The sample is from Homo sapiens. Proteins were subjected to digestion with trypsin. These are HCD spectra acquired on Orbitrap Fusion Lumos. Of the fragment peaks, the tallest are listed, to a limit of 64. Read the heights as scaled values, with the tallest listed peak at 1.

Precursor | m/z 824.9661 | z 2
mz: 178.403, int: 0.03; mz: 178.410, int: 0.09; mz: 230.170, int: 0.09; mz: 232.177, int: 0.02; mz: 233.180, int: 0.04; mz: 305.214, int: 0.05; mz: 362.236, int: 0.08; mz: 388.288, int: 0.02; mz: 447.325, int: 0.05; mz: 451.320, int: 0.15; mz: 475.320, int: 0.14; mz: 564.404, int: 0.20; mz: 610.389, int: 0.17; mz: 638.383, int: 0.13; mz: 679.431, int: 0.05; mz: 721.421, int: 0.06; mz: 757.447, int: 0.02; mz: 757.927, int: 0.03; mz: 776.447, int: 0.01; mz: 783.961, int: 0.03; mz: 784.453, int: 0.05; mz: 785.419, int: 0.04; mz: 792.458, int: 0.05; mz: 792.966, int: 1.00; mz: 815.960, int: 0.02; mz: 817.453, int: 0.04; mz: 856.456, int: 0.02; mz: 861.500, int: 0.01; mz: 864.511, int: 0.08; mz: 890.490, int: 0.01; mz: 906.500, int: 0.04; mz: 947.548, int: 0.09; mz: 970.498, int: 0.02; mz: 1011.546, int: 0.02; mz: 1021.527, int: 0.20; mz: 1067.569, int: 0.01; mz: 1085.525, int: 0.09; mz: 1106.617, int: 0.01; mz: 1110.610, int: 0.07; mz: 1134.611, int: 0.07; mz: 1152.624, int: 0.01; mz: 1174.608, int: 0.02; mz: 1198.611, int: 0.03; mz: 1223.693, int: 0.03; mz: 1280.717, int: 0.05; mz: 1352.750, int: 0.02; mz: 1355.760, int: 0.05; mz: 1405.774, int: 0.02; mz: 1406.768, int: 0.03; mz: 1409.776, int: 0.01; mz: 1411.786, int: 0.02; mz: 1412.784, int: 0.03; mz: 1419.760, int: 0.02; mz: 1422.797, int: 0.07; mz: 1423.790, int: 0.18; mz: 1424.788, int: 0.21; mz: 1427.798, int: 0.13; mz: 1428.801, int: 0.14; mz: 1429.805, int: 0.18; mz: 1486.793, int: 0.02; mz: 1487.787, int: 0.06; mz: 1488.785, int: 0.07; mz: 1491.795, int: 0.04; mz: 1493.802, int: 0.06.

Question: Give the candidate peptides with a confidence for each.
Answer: [TMTpro]-GLYM[Oxidation]ANDLK[TMTpro]
Match confidence: secure

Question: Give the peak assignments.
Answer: 451.32 [y1 +K[TMTpro]], 564.40 [y2 +L], 679.43 [y3 +D], 864.51 [y5 +AN], 1011.55 [y6 +M[Oxidation]], 1174.61 [y7 +Y], 362.24 [b1 +[TMTpro]-G], 475.32 [b2 +L], 638.38 [b3 +Y], 785.42 [b4 +M[Oxidation]], 856.46 [b5 +A], 970.50 [b6 +N], 1085.53 [b7 +D], 1198.61 [b8 +L], 776.45 [y4-NH3], 947.55 [y6-CH4SO], 1110.61 [y7-CH4SO], 1223.69 [y8-CH4SO], 721.42 [b4-CH4SO], 792.46 [b5-CH4SO], 906.50 [b6-CH4SO], 1021.53 [b7-CH4SO], 1134.61 [b8-CH4SO], 447.33 [a2], 610.39 [a3], 792.97 [p-CH4SO++], 815.96 [p-H2O++], 305.21 [whole tag]

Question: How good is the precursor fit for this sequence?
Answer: That is an error of +1.5 ppm, since the calculated m/z is 824.9648.

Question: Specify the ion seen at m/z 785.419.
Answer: That peak, m/z 785.419, is b4: the first 4 residues (GLYM), charge 1+.

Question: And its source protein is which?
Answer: Glutathione S-transferase kappa 1 (GSTK1, Q9Y2Q3), residues 63 to 71.

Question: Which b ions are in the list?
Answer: b1, b2, b3, b4, b5, b6, b7 and b8.